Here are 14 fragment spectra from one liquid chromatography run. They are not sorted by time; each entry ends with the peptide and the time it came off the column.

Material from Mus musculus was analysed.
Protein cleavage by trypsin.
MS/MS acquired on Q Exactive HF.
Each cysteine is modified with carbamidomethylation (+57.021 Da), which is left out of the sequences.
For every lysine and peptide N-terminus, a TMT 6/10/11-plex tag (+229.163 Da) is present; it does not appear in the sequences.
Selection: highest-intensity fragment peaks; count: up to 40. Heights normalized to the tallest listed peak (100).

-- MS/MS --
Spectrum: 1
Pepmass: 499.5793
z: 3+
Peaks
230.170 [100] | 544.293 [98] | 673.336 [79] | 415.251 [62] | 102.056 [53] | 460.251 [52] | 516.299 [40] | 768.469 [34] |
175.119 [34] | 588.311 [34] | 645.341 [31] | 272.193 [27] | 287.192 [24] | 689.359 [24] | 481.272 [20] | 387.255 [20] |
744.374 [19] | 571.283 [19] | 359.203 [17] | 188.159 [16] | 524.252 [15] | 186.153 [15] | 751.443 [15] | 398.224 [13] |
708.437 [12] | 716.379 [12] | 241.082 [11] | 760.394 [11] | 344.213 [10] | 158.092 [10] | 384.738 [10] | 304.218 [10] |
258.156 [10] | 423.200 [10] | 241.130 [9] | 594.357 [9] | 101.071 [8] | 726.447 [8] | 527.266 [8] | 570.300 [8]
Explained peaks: immonium Q 101.071, immonium E 102.056, y1-NH3 158.092, y1 175.119, intact tag 230.170, y2-CH4SO 258.156, b1 287.192, y3-CH4SO 359.203, a2 387.255, b2-NH3 398.224, b2 415.251, y3 423.200, y4-CH4SO 460.251, a3 516.299, y4 524.252, b3-NH3 527.266, b3 544.293, y5-CH4SO 588.311, a4 645.341, b4 673.336, y6-CH4SO 689.359, a5 716.379, b5 744.374, y7-CH4SO 760.394
Putative peptide: GQEEATQTTM(+15.99)R
How sure: 0.99
Recorded at 17.7 min

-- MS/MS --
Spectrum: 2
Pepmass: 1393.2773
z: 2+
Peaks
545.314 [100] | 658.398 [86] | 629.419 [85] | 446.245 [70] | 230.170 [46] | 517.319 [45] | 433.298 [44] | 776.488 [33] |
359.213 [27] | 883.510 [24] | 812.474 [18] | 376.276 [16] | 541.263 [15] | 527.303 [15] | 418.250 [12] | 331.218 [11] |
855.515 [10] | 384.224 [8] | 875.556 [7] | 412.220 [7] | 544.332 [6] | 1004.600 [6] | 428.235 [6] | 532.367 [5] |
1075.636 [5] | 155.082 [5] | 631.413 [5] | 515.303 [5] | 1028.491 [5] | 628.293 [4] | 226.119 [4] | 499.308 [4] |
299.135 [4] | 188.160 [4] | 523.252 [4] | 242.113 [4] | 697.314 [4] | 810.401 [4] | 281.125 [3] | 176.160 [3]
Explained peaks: internal PG 155.082, internal PGA 226.119, intact tag 230.170, internal PGS 242.113, internal PGSG 299.135, a1 331.218, b1 359.213, y1 376.276, internal PGSGL 412.220, a2 418.250, b2-H2O 428.235, y2 433.298, b2 446.245, a3 517.319, b3-H2O 527.303, y3 532.367, internal PGSGLE 541.263, b3 545.314, y4 629.419, b4 658.398, y5 776.488, b6 812.474, a7 855.515, y6 875.556, b7 883.510, y7 1004.600, y8 1075.636
Putative peptide: ESVLPGAPGSGLESSLAEVFPVGK
How sure: 0.99
Recorded at 90.6 min

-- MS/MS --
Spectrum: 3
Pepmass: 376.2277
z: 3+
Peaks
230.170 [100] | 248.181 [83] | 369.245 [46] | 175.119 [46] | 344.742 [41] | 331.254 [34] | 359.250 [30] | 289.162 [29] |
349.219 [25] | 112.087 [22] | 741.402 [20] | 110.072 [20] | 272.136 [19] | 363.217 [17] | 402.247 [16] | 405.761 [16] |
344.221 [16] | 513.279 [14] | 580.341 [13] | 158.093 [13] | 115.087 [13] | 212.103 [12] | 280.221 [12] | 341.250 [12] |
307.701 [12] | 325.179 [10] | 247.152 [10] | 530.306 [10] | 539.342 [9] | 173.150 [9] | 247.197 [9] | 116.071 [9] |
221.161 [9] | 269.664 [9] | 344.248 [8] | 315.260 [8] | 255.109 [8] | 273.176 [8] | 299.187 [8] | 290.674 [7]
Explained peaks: immonium R-NH3 112.087, y1-NH3 158.093, y1 175.119, intact tag 230.170, y2-NH3 272.136, y2 289.162, b3-NH3^2+ 290.674, b3^2+ 299.187, b4^2+ 363.217, y3 402.247, y4-NH3 513.279, y4 530.306, b3-NH3 580.341, y6 741.402
Putative peptide: RPNQLNR
How sure: 0.99
Recorded at 19.7 min

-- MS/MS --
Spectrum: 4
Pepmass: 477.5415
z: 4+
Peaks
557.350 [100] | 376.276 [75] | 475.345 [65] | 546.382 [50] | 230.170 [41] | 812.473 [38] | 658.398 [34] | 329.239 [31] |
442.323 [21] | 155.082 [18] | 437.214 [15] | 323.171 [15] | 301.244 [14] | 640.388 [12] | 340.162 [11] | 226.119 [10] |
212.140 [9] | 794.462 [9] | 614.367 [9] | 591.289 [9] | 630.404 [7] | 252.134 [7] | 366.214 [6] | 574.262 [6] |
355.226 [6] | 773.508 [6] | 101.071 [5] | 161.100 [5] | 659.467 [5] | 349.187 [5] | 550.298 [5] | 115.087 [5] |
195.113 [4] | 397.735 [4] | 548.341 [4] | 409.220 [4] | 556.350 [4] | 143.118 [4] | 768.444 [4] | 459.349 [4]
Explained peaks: immonium Q 101.071, internal PG 155.082, internal PP 195.113, internal PQ 226.119, intact tag 230.170, internal PGP 252.134, a1 301.244, internal PPQ 323.171, b1 329.239, internal PQN 340.162, internal PGPP 349.187, y1 376.276, internal PPQN 437.214, b2 442.323, y2 475.345, y3 546.382, y8^2+ 548.341, internal PPQNL 550.298, b3 557.350, internal PGPPQN 591.289, a4 630.404, b4-H2O 640.388, b4 658.398, y4 659.467, y5 773.508, b6-H2O 794.462, b6 812.473
Putative peptide: VLDTPGPPQNLAVK
How sure: 0.99
Recorded at 64.3 min

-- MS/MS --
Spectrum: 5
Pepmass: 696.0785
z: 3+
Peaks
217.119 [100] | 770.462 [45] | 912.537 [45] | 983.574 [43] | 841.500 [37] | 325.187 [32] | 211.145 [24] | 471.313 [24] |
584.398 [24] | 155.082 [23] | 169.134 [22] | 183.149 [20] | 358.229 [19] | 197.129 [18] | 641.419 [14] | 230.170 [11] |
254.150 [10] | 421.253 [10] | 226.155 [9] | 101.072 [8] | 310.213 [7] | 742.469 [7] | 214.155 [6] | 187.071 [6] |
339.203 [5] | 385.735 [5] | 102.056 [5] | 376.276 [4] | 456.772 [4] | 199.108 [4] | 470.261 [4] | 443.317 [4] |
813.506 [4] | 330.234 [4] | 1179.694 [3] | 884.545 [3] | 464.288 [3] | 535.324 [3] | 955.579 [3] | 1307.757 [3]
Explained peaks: immonium Q 101.072, y1-H2O 102.056, internal PG 155.082, internal PV-CO 169.134, internal PL-CO 183.149, internal GE 187.071, internal PV 197.129, y2-H2O 199.108, internal PL 211.145, y2 217.119, intact tag 230.170, internal VPG 254.150, internal PLV 310.213, internal PVQ 325.187, a1 330.234, internal QPL 339.203, b1 358.229, a2 443.317, internal PLVPG 464.288, y5 470.261, b2 471.313, internal PVQPL 535.324, b3 584.398, b4 641.419, a5 742.469, b5 770.462, a6 813.506, b6 841.500, a7 884.545, b7 912.537, a8 955.579, b8 983.574, b10 1179.694, b11 1307.757
Putative peptide: QILGEAAAPVQPLVPGVPT
How sure: 0.99
Recorded at 86.3 min

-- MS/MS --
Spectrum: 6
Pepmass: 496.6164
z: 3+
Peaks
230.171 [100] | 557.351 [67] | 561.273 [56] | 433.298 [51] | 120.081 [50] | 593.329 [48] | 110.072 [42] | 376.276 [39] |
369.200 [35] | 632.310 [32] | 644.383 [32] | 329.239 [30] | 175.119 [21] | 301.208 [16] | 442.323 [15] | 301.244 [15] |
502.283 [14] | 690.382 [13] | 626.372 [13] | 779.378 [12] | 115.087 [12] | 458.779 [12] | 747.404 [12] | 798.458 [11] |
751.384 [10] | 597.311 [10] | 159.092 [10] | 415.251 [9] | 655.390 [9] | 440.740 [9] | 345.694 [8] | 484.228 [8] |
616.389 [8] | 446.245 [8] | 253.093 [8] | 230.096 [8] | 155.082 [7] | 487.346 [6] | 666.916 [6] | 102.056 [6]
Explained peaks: internal PG 155.082, intact tag 230.171, a1 301.244, b1 329.239, y4^2+ 345.694, y1 376.276, y2 433.298, b2 442.323, b3 557.351, y3 593.329, a4 616.389, b4-H2O 626.372, b4 644.383, y4 690.382, y5 747.404, b6 798.458
Putative peptide: VLDSPGPCGK
How sure: 0.99
Recorded at 40.9 min

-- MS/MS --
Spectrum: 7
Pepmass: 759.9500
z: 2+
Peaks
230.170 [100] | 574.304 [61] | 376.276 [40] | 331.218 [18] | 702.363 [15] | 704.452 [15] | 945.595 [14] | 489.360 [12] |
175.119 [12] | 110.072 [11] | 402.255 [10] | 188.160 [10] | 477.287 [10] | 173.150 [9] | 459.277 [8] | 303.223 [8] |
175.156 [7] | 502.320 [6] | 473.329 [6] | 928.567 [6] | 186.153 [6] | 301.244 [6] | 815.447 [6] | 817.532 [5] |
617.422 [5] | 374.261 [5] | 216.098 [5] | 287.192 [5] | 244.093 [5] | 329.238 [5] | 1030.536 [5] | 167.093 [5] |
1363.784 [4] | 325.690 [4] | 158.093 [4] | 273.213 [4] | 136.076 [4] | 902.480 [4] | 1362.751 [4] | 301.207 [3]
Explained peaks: internal SQ 216.098, intact tag 230.170, internal DQ 244.093, a1 303.223, b1 331.218, a2 374.261, y1 376.276, b2 402.255, b3 459.277, y2 489.360, b4 574.304, y3 617.422, b5 702.363, y4 704.452, b6 815.447, y5 817.532, b7 902.480, y6-NH3 928.567, y6 945.595, b8 1030.536
Putative peptide: TAGDQISQIK
How sure: 0.99
Recorded at 38.7 min

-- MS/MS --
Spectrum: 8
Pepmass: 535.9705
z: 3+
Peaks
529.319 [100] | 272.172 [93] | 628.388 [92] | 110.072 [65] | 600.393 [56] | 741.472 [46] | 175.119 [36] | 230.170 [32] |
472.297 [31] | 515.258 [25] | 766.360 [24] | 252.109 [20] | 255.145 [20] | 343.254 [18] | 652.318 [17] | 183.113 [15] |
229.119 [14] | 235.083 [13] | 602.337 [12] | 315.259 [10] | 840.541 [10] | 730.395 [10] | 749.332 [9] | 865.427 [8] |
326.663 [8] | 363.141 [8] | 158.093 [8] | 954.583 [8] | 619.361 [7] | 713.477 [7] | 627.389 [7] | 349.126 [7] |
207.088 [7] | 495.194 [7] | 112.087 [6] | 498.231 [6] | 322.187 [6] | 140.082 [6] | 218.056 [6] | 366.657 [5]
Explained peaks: immonium H 110.072, immonium R-NH3 112.087, y1-NH3 158.093, y1 175.119, intact tag 230.170, internal NH 252.109, y2-NH3 255.145, y2 272.172, a1 315.259, y5^2+ 326.663, b1 343.254, b2 472.297, internal NHNE 495.194, y4-NH3 498.231, y4 515.258, b3 529.319, a4 600.393, b4 628.388, y5 652.318, a5 713.477, b5 741.472, y6-NH3 749.332, y6 766.360, b6 840.541, y7 865.427, b7 954.583
Putative peptide: LEGVLVNHNEPR
How sure: 0.99
Recorded at 41.2 min

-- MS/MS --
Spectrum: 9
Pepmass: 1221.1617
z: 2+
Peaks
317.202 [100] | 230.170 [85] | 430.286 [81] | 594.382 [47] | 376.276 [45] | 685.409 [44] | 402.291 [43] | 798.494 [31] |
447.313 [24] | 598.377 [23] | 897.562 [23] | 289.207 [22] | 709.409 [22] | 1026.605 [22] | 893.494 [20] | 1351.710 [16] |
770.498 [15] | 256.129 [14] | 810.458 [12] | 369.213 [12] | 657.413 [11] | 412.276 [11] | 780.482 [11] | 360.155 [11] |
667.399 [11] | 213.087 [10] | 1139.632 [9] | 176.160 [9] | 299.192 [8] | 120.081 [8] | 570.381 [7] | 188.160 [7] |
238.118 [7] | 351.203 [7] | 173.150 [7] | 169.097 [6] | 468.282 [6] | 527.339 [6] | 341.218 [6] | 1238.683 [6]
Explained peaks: immonium F 120.081, internal PA 169.097, internal PD 213.087, intact tag 230.170, internal PAS-H2O 238.118, internal PAS 256.129, a1 289.207, b1 317.202, internal PDF 360.155, internal LPAS 369.213, y1 376.276, a2 402.291, b2-H2O 412.276, b2 430.286, y2 447.313, internal PASLV 468.282, b3 527.339, a4 570.381, y3 594.382, b4 598.377, a5 657.413, b5-H2O 667.399, b5 685.409, y4 709.409, a6 770.498, b6-H2O 780.482, b6 798.494, y5 810.458, y6-CH4SO 893.494, b7 897.562, b8 1026.605, y8-CH4SO 1139.632, b10 1238.683, y10-CH4SO 1351.710
Putative peptide: SLPASLVEPDFVM(+15.99)TDFAK
How sure: 0.99
Recorded at 87.1 min

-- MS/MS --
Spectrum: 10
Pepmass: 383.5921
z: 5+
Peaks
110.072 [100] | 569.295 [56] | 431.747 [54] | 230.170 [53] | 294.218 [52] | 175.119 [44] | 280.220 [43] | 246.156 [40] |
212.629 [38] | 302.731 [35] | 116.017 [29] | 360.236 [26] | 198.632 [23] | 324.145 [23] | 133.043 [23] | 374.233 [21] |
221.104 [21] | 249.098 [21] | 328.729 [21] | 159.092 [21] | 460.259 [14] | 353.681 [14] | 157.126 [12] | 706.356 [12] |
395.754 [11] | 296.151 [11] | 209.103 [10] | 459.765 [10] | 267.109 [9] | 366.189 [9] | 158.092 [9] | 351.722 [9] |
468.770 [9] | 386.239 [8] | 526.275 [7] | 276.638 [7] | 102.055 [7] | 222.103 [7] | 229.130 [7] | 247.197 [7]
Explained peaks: immonium E 102.055, immonium H 110.072, immonium C(cam) 133.043, y1-NH3 158.092, immonium W 159.092, y1 175.119, internal HA 209.103, y2-NH3 229.130, intact tag 230.170, y2 246.156, internal EH-H2O 249.098, internal EH 267.109, y4-NH3^2+ 276.638, b1^2+ 294.218, internal HW-CO 296.151, internal HW 324.145, y5^2+ 353.681, y3-NH3 366.189, b2^2+ 374.233, b3^2+ 431.747, b4^2+ 460.259, y4 569.295, y5 706.356
Putative peptide: KCDGCEHWHAR
How sure: 0.99
Recorded at 19.7 min

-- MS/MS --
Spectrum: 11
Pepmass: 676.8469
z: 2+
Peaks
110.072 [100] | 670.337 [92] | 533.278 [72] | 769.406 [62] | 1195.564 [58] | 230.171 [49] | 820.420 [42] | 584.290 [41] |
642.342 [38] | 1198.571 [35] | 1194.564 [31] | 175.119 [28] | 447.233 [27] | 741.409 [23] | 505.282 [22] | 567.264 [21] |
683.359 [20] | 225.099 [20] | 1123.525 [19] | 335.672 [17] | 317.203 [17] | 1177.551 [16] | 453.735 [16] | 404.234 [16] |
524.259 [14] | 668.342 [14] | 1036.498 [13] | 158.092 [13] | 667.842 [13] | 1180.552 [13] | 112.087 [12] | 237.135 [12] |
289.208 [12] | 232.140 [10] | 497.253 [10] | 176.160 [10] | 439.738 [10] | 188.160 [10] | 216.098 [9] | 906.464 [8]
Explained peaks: immonium H 110.072, immonium R-NH3 112.087, y1-NH3 158.092, y1 175.119, internal SQ 216.098, internal HS 225.099, intact tag 230.171, y2 232.140, internal HV 237.135, a1 289.208, b1 317.203, b2 404.234, y4 447.233, b6^2+ 453.735, b7^2+ 497.253, a3 505.282, b3 533.278, y5-NH3 567.264, y5 584.290, a4 642.342, parent-H2O^2+ 667.842, parent-H2O^2+ iso1 668.342, b4 670.337, y6 683.359, a5 741.409, b5 769.406, y7 820.420, b6 906.464, y9 1036.498
Putative peptide: SSEHVHSQGR
How sure: 0.99
Recorded at 9.1 min

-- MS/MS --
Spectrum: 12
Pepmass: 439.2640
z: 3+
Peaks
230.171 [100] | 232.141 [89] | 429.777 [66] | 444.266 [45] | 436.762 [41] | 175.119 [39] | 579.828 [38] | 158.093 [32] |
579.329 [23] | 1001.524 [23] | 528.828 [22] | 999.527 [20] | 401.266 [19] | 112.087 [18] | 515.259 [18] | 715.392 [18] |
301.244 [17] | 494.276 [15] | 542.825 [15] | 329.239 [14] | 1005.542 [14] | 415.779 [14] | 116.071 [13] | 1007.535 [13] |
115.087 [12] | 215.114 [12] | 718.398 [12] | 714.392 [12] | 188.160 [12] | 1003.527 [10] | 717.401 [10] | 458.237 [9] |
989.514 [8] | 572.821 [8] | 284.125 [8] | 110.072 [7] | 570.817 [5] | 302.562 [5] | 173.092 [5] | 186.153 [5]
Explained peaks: immonium R-NH3 112.087, y1-NH3 158.093, y1 175.119, y2-NH3 215.114, intact tag 230.171, y2 232.141, internal GPE 284.125, a1 301.244, b1 329.239, b3^2+ 401.266, b4^2+ 429.777, y6^2+ 436.762, b2 444.266, y4 458.237, y7^2+ 494.276, y5 515.259, b6^2+ 542.825
Putative peptide: VDKGPEGR
How sure: 0.99
Recorded at 21.4 min

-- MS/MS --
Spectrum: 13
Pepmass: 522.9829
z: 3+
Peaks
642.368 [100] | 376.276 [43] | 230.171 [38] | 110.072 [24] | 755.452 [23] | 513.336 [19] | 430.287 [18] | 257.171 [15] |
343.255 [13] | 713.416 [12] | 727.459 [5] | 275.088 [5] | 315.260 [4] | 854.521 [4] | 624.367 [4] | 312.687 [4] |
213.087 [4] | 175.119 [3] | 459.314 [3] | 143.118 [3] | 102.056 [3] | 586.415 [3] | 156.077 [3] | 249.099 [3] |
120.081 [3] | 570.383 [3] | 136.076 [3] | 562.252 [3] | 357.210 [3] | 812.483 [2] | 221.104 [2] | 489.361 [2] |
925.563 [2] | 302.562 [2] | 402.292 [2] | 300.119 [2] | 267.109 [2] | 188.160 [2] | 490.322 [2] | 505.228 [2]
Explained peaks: immonium E 102.056, immonium H 110.072, internal PD 213.087, intact tag 230.171, internal EH-H2O 249.099, y2^2+ 257.171, internal EH 267.109, internal SPD 300.119, y3-H2O^2+ 312.687, a1 315.260, b1 343.255, y4^2+ 357.210, y1 376.276, a2 402.292, b2 430.287, y2 513.336, y3-H2O 624.367, b4 642.368, y4 713.416, a5 727.459, b5 755.452, y5 812.483, b6 854.521, b7 925.563
Putative peptide: LSPDIVAEHK
How sure: 0.99
Recorded at 48.5 min

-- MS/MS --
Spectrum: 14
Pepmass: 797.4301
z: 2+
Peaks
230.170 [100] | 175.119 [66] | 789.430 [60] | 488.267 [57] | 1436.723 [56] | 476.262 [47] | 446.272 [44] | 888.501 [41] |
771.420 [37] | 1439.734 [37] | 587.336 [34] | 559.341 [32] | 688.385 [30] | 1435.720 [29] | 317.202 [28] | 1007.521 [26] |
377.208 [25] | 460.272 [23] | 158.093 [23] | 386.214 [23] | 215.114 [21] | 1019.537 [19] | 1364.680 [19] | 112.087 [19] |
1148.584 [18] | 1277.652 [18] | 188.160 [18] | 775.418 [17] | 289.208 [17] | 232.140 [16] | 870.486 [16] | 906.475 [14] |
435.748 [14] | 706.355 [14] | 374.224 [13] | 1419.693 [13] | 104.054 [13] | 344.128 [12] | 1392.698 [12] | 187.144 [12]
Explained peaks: immonium M 104.054, immonium R-NH3 112.087, y1-NH3 158.093, y1 175.119, y2-NH3 215.114, intact tag 230.170, y2 232.140, a1 289.208, b1 317.202, b2 374.224, y4 446.272, a3 460.272, b3 488.267, a4 559.341, b4 587.336, b5 688.385, y6 706.355, b6-H2O 771.420, b6 789.430, b7-H2O 870.486, b7 888.501, y8 906.475, y9 1007.521, b8 1019.537, b9 1148.584, y12 1277.652
Putative peptide: SGNVTTVMETIGR
How sure: 0.99
Recorded at 57.0 min